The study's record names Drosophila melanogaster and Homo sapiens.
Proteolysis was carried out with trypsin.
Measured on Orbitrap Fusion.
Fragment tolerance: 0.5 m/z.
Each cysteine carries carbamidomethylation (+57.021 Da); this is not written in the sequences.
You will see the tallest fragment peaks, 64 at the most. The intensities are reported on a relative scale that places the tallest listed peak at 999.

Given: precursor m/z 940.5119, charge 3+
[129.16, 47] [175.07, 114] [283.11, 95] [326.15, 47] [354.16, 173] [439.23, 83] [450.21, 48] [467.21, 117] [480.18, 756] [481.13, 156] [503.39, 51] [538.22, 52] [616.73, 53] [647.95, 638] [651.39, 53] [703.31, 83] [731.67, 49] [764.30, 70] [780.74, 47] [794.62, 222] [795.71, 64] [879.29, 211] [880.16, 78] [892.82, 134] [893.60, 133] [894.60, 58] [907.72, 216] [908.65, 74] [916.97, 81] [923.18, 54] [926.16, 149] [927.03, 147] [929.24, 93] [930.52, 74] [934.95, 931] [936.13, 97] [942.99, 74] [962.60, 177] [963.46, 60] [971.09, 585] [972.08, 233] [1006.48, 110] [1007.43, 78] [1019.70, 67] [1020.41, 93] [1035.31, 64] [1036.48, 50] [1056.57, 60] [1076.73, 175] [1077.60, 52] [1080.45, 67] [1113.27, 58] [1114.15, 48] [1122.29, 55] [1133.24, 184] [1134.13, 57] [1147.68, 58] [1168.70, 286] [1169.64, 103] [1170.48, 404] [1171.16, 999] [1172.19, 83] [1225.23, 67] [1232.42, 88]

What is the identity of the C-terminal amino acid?
R, arginine.

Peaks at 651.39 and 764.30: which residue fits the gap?
The step is 112.91; leucine or isoleucine (L/I) has residue mass 113.08 and matches it.

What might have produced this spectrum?
APNAIALLDRPVVTRPEAQVIDMSSR, very strong

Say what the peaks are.
y(1)	175.07
b(3)	283.11
b(4)	354.16
a(5)	439.23
b(5)-NH3	450.21
b(5)	467.21
y(4)	480.18
y(4) M+1	481.13
b(6)	538.22
y(17)+++	647.95
b(7)	651.39
b(8)	764.30
b(15)++	794.62
y(16)++	892.82
b(17)++	907.72
y(25)+++	916.97
b(18)++	942.99
y(17)++	971.09
y(9)	1006.48
y(9) M+1	1007.43
b(20)++	1056.57
b(21)++	1113.27
b(22)++	1170.48
y(11)	1232.42

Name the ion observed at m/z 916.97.
The ion observed at m/z 916.97 is y(25)+++. It represents the last 25 residues (PNAIALLDRPVVTRPEAQVIDMSSR), charge 3+.

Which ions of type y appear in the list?
y1, y4, y9, y11, y16, y17 and y25.